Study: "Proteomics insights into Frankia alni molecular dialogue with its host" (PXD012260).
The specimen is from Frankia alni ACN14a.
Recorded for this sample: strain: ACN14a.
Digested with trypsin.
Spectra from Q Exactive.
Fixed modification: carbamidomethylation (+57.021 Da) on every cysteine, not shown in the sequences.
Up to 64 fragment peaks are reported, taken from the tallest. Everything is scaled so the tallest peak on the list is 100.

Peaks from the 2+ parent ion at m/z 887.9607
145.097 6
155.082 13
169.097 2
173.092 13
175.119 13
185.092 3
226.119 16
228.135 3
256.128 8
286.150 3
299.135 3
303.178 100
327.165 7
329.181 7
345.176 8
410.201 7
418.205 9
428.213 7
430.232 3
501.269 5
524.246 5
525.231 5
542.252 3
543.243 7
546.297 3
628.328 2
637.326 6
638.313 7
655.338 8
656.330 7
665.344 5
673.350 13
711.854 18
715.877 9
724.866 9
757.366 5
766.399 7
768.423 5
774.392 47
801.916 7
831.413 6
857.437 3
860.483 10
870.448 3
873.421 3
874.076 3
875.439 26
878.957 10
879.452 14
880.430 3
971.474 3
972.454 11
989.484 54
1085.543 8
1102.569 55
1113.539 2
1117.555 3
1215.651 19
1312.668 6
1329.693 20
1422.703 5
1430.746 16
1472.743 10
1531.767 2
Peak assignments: 175.119 = y1 | 303.178 = y2 | 418.205 = y3 | 546.297 = y4 | 774.392 = y6 | 875.439 = y7 | 989.484 = y8 | 1102.569 = y9 | 1215.651 = y10 | 1329.693 = y11 | 665.344 = y11++ | 1430.746 = y12 | 715.877 = y12++ | 766.399 = y13++ | 801.916 = y14++ | 173.092 = b2 | 345.176 = b4 | 673.350 = b7 | 1472.743 = b14 | 286.150 = y2-NH3 | 757.366 = y6-NH3 | 857.437 = y7-H2O | 971.474 = y8-H2O | 972.454 = y8-NH3 | 1085.543 = y9-NH3 | 1312.668 = y11-NH3 | 155.082 = b2-H2O | 226.119 = b3-H2O | 327.165 = b4-H2O | 428.213 = b5-H2O | 542.252 = b6-H2O | 543.243 = b6-NH3 | 655.338 = b7-H2O | 656.330 = b7-NH3 | 768.423 = b8-H2O | 145.097 = a2 | 878.957 = prec-H2O++ | 879.452 = prec-NH3++ | 228.135 = int. NL | 329.181 = int. TNL | 430.232 = int. TTNL
Candidates:
- ATATTNLLNTPMKDQR	firm, 99%
Mods: none | Monoisotopic mass: 1773.9043 Da | Share of listed intensity explained: 83% | Backbone bonds with an ion: 13 of 15 | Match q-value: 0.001 | Source protein: Uncharacterized protein (FRAAL0514, Q0RTB2) | Organism: Frankia alni | Cleavage: one end was not made by the enzyme | Order not shown by the fragments: A1-T2, P11-M12